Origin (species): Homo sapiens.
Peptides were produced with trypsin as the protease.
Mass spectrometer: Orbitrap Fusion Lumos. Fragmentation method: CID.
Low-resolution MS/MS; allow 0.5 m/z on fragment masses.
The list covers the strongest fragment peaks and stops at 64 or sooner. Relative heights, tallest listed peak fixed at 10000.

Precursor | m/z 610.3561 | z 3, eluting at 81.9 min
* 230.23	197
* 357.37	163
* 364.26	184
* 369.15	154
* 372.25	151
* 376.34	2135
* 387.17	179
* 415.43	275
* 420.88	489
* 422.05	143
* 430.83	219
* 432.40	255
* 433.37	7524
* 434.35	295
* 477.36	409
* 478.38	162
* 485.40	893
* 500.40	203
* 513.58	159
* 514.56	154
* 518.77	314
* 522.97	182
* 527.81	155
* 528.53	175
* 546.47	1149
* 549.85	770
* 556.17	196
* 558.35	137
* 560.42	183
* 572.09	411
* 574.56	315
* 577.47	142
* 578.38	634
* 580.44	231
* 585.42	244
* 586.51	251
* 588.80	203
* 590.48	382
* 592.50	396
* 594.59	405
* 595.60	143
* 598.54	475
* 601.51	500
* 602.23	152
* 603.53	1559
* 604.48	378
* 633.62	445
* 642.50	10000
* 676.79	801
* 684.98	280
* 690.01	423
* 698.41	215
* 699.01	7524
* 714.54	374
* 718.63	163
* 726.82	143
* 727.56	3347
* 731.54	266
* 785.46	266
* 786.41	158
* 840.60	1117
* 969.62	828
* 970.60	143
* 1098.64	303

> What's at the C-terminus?
K, lysine.

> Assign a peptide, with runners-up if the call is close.
1) (tmt)-QQQILEEQGLGK(tmt) - near certain, 99%

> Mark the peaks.
ion	m/z
y1	376.34
y2	433.37
y3	546.47
y4	603.53
y5	731.54
y6 2+	430.83
b5	840.60
b6	969.62
b6 2+	485.40
b7	1098.64
b7 2+	549.85
b9 2+	642.50
b10 2+	699.01
y2-H2O	415.43
y4-H2O	585.42
y5-NH3	714.54
b10-H2O 2+	690.01
b11 2+ or b4	727.56
y2 isotope	434.35
y4 isotope	604.48
b6 isotope	970.60

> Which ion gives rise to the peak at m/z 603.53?
The peak at m/z 603.53 belongs to y4, i.e. the last 4 residues (GLGK), charge 1+.

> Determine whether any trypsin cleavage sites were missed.
Zero missed sites.